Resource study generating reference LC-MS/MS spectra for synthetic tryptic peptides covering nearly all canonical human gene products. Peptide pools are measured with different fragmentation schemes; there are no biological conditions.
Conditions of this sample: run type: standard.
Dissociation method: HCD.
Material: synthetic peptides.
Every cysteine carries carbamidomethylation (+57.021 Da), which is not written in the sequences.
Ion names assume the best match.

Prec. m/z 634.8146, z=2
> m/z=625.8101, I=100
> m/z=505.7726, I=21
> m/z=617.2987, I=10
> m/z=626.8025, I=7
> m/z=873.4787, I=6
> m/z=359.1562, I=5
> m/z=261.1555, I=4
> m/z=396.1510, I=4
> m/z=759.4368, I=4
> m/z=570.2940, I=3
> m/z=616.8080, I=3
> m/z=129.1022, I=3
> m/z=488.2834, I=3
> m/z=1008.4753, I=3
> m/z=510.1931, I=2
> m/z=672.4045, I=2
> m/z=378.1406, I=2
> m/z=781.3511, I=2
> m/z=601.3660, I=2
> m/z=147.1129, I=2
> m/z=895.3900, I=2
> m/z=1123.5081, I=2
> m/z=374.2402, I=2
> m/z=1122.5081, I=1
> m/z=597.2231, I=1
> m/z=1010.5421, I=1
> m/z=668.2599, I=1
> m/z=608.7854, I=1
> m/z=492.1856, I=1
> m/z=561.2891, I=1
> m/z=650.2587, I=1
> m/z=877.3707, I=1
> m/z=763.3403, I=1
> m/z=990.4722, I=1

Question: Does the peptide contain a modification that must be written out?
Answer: None.

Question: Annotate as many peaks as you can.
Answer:
y1-H2O+: 129.1022
y1+: 147.1129
y2+: 261.1555
y3+: 374.2402
b3-H2O+: 378.1406
b3+: 396.1510
y4+: 488.2834
b4-H2O+: 492.1856
y9++: 505.7726
b4+: 510.1931
y10-H2O++: 561.2891
y10++: 570.2940
b5+: 597.2231
y5+: 601.3660
precursor-H2O++: 625.8101
b6-H2O+: 650.2587
b6+: 668.2599
y6+: 672.4045
y7+: 759.4368
b7-H2O+: 763.3403
b7+: 781.3511
y8+: 873.4787
b8+: 895.3900
b9-H2O+: 990.4722
b9+: 1008.4753
y9+: 1010.5421
b10+: 1122.5081
b10+ isotope: 1123.5081

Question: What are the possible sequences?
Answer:
* EEHNSALNLNK	99%

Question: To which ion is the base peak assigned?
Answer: m/z 625.8101 is due to precursor-H2O++, that is, the whole peptide after loss of water.

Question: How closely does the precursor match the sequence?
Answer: The deviation from the calculated m/z of 634.8151 is -0.8 ppm.

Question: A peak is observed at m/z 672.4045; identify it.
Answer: m/z 672.4045 is labelled y6+, which refers to the last 6 residues (ALNLNK), charge 1+.

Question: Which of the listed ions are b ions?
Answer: b3, b4, b5, b6, b7, b8, b9 and b10.